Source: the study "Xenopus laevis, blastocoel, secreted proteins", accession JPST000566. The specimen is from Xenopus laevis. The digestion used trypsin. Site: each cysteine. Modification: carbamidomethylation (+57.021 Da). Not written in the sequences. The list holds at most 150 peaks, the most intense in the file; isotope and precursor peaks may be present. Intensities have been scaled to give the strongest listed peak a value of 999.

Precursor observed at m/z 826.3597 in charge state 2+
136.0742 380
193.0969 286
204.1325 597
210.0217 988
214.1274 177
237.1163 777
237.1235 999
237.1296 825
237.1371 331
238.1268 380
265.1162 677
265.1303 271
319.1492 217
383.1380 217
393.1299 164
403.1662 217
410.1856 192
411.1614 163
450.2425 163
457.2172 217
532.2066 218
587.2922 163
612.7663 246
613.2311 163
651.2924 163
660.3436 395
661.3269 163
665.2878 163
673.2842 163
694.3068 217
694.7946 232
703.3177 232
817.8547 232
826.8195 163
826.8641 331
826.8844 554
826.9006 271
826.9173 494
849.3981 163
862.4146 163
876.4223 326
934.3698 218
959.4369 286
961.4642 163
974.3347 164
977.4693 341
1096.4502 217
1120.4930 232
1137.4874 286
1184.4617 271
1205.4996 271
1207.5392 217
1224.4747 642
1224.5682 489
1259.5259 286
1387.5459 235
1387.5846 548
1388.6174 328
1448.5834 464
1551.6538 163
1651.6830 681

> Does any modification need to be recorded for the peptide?
No, none.

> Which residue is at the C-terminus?
Lysine, written K.

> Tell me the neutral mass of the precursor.
From (m/z − 1.00728) × 2 we get 1650.705 Da.

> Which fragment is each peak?
204.1325,y2 +GK
319.1492,y3 +D
660.3436,y6 +GRQ
876.4223,y8 +SE
977.4693,y9 +T
1137.4874,y10 +C
1224.5682,y11 +S
612.7663,y11 2+
1387.5846,y12 +Y
694.3068,y12 2+
265.1162,b2 +TY
1205.4996,b10
1448.5834,b12 +QD
959.4369,y9-H2O
1120.4930,y10-NH3
1207.5392,y11-NH3
410.1856,b3-H2O
974.3347,b8-H2O
237.1235,a2
817.8547,p-NH3 2+
214.1274,internal GR
457.2172,internal GRQD
136.0742,imm Y
238.1268,a2 iso1

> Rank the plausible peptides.
TYYSCTSEGRQDGK [99%]

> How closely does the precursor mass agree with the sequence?
That is an error of +6.3 ppm, since the calculated m/z is 826.3545.

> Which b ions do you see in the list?
b2, b10 and b12.